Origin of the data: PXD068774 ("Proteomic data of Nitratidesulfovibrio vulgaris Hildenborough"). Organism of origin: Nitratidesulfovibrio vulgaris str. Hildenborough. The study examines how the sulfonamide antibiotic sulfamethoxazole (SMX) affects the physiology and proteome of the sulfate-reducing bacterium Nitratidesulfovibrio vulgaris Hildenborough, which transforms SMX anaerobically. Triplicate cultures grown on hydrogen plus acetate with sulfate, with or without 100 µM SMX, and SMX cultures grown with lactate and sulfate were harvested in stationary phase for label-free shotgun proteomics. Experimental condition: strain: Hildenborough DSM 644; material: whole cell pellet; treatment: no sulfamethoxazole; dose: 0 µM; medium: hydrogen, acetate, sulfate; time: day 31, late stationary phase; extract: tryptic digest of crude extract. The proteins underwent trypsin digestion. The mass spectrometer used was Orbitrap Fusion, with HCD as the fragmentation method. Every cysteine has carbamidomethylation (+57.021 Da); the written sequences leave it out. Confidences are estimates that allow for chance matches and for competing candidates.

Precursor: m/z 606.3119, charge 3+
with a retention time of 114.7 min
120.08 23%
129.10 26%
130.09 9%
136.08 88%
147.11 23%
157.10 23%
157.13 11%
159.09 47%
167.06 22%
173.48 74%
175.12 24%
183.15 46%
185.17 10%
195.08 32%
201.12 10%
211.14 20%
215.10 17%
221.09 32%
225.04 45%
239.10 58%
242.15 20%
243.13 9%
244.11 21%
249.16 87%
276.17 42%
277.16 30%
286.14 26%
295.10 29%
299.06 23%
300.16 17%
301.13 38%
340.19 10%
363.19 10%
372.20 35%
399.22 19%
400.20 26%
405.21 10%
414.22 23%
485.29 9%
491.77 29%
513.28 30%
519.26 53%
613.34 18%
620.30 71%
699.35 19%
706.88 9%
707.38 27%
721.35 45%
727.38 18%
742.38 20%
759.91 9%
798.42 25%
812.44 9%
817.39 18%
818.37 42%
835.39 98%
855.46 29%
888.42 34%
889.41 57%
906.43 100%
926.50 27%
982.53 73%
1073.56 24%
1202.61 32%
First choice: VGGWIVDAIANTTNETR
Estimated confidence: confident, 99%
Molecular formula: C78H125N23O27; Precursor error: +1.3 ppm; Share of listed intensity explained: 52%; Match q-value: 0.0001; Taxon: Nitratidesulfovibrio vulgaris; Neutral mass: 1815.914 Da
Assigned peaks:
* 129.10 = a2
* 157.10 = b2
* 159.09 = W immonium
* 175.12 = y1
* 215.10 = internal-VD
* 244.11 = internal-GW
* 276.17 = y2
* 286.14 = internal-VDA
* 300.16 = internal-DAI
* 301.13 = internal-GGW
* 372.20 = a4
* 399.22 = internal-IVDA
* 400.20 = b4
* 405.21 = y3
* 414.22 = internal-GGWI
* 485.29 = a5
* 513.28 = b5
* 519.26 = y4
* 620.30 = y5
* 721.35 = y6
* 727.38 = b7
* 798.42 = b8
* 817.39 = y7-H2O
* 818.37 = y7-NH3
* 835.39 = y7
* 888.42 = y8-H2O
* 889.41 = y8-NH3
* 906.43 = y8
* 982.53 = b10